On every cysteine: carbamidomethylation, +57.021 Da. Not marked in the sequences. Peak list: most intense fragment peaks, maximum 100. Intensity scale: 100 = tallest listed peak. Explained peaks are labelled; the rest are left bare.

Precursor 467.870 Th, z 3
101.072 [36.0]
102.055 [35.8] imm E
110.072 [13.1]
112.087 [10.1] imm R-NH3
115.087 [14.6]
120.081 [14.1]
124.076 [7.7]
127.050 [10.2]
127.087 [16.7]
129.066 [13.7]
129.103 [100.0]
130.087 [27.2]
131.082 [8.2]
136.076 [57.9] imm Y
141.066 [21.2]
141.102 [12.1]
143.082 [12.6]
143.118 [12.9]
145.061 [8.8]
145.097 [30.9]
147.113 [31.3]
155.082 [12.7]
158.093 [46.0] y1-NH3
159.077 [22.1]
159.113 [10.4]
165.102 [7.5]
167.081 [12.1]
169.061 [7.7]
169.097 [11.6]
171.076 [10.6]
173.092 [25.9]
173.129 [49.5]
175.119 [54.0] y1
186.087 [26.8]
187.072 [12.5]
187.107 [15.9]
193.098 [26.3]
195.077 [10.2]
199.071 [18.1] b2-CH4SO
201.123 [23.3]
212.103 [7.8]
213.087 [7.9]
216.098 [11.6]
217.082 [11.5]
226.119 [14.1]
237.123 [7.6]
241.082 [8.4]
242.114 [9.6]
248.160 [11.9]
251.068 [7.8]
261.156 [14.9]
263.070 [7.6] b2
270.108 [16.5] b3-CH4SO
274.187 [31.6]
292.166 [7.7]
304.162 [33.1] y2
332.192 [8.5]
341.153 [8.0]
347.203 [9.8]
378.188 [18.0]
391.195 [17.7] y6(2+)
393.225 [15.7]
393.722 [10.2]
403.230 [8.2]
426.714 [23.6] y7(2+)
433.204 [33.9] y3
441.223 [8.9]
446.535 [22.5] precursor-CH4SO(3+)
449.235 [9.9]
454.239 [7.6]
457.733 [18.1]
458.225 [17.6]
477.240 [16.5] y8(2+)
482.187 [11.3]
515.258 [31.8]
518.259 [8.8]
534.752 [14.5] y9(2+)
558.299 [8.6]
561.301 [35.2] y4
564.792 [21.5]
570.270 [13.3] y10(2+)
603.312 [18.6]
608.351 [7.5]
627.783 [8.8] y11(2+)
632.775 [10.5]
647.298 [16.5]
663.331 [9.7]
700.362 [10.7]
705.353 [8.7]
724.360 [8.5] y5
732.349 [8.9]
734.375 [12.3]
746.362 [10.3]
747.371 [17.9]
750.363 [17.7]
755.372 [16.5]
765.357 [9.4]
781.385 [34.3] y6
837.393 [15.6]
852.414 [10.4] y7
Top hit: M[+15.9949]DADTAGYKEER
Posterior probability: 99%
Other possibilities: -
Modified residues: oxidation on M1
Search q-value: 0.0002
Protein: Tr-type G domain-containing protein (D9Q98_006853, A0A9D4TJ30)
Position in protein: 162-173
Neutral mass: 1400.588 Da
Order not fixed by the main ion series: none

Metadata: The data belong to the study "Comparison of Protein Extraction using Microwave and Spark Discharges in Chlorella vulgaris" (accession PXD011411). Biological source: Chlorella vulgaris. Sample details: material: whole cells; treatment: spark discharge; extract: pellet; time: directly processed. Proteins were proteolysed with trypsin. Fragment spectra were generated by HCD and measured on Q Exactive.